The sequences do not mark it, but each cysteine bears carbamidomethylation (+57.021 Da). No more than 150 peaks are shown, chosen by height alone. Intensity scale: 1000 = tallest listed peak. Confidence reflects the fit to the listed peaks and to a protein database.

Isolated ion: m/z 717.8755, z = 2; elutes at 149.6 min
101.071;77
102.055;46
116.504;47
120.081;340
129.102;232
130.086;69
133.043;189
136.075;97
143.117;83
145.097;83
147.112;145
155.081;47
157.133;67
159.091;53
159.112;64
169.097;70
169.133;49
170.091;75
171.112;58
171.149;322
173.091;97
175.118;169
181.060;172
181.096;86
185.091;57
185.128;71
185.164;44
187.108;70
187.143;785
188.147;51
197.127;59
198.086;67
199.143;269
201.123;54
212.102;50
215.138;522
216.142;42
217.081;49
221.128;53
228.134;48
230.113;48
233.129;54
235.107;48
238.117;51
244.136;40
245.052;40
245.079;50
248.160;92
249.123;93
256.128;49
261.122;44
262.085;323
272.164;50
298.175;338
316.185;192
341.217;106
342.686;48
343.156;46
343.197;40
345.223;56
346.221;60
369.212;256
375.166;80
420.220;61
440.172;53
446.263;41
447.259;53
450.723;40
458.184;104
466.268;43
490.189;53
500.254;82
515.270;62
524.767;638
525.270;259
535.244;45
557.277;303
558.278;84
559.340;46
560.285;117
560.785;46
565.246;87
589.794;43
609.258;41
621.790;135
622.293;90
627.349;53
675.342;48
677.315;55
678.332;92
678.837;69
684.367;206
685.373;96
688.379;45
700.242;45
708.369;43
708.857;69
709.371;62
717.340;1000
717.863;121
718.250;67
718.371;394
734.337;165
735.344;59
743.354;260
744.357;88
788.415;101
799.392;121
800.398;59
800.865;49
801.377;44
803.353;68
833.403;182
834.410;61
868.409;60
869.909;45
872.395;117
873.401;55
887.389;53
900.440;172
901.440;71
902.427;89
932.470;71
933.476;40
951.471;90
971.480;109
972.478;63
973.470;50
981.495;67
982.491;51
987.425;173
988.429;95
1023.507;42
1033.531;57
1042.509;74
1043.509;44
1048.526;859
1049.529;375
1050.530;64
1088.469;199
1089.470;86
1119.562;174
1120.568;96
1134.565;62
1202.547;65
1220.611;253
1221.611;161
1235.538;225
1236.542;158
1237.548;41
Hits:
* TLTAPYNDLEAVK (0.99)
Molecular formula: C64H103N15O22; Calculated monoisotopic mass: 1433.7402 Da; Precursor error: -2.6 ppm; Intensity explained: 36%; Backbone bonds with an ion: 8 of 12; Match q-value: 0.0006; Observed mass: 1433.736 Da
Assignments:
1048.526	y9
187.143	a2
524.767	y9^2+
215.138	b2
1049.529	y9 13C
298.175	b3-18
525.270	y9^2+ 13C
369.212	b4-18
1220.611	y11
129.102	y1-18
316.185	b3
1119.562	y10
1221.611	y11 13C
147.112	y1
560.285	y10^2+
971.480	b9-18
788.415	y7
136.075	Y immonium
1120.568	y10 13C
951.471	y8
375.166	int. PYN
130.086	y1-17
1050.530	y9 13C2
972.478	b9-18 13C
197.127	b2-18
490.189	int. PYND
188.147	a2 13C
559.340	y5
102.055	E immonium
560.785	y10^2+ 13C
466.268	b5-18
216.142	b2 13C
446.263	y4

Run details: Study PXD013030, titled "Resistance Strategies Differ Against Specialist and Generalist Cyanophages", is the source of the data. Experimental condition: organism: Synechococcus; treatment: cyanophage infection. Digest: trypsin. MS2 spectra: HCD, acquired on Q Exactive.